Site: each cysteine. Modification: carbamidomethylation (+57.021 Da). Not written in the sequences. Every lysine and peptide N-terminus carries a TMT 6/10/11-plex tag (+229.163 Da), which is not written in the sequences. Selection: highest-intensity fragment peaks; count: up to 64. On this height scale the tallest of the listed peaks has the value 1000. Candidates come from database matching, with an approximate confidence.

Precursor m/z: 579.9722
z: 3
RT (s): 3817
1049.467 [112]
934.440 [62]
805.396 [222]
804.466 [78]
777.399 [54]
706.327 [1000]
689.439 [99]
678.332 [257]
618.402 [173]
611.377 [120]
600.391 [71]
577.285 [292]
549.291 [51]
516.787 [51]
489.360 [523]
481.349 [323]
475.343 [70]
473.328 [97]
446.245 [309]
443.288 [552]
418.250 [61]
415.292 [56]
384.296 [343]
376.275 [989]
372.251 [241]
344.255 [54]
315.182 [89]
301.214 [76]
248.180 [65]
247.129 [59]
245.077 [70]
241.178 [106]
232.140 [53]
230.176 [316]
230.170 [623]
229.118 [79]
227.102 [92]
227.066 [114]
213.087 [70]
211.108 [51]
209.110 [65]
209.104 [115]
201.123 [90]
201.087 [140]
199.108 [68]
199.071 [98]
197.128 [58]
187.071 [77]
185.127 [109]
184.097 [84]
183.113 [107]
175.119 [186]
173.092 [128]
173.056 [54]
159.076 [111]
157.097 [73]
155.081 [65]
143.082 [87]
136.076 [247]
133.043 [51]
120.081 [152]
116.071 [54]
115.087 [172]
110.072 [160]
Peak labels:
230.170 cleaved tag
376.275 y1
418.250 a2
446.245 b2
489.360 y2
516.787 y7++
549.291 a3
577.285 b3
600.391 y3-H2O
618.402 y3
678.332 a4
689.439 y4
706.327 b4
777.399 a5
804.466 y5
805.396 b5
934.440 b6
1049.467 b7
What it could be:
1) SEMEVQ[Deamidated]DAELK	99%
Modified residues: deamidation on Q6; Calculated mass: 1736.8908 Da; Bond coverage: 9 of 10; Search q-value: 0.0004; Organism: Homo sapiens; Observed mass: 1736.895 Da; Residues the ladder does not order: S1-E2

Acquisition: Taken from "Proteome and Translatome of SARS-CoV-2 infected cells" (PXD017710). Species sampled: Homo sapiens. Sample details: run type: fraction series; material: cells; fraction: 1. The protease here was trypsin. Fragmentation by HCD; spectra measured on Q Exactive HF.